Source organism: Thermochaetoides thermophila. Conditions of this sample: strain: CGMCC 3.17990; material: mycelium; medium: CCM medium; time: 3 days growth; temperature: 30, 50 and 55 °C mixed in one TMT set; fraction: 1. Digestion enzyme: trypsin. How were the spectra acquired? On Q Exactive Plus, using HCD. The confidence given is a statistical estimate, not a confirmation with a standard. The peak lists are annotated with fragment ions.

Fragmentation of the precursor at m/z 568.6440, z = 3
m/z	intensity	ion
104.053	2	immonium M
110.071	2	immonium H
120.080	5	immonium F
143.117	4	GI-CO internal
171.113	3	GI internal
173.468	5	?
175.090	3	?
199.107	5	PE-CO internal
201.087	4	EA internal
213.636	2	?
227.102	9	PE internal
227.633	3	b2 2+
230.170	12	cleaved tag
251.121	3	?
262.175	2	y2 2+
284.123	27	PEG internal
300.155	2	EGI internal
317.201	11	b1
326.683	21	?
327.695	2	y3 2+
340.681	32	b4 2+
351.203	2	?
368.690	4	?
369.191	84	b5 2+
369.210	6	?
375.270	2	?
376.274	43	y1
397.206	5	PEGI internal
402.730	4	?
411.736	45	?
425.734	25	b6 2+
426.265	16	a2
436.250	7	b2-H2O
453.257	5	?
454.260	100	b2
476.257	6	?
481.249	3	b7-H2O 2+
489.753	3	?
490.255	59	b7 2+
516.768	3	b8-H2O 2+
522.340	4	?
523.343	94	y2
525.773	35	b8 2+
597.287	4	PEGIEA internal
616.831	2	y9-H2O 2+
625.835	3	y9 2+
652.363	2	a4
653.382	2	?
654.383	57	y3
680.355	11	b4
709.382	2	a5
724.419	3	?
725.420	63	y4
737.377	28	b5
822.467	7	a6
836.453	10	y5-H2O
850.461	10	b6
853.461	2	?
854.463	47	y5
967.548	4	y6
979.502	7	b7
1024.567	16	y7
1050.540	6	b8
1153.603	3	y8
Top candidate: (tmt)-SHPEGIEAMFK(tmt)
Confidence in the match: 0.99
PTMs: a TMT 6/10/11-plex tag on the N-terminus and a TMT 6/10/11-plex tag on K11 | Calculated mass: 1702.9118 Da | Intensity explained: 88% | Bond coverage: 10 of 10 | From protein: Aminopeptidase (CTHT_0067310, G0SGR7) | Species: Chaetomium thermophilum | Precursor neutral mass: 1702.910 Da | Order not shown by the fragments: none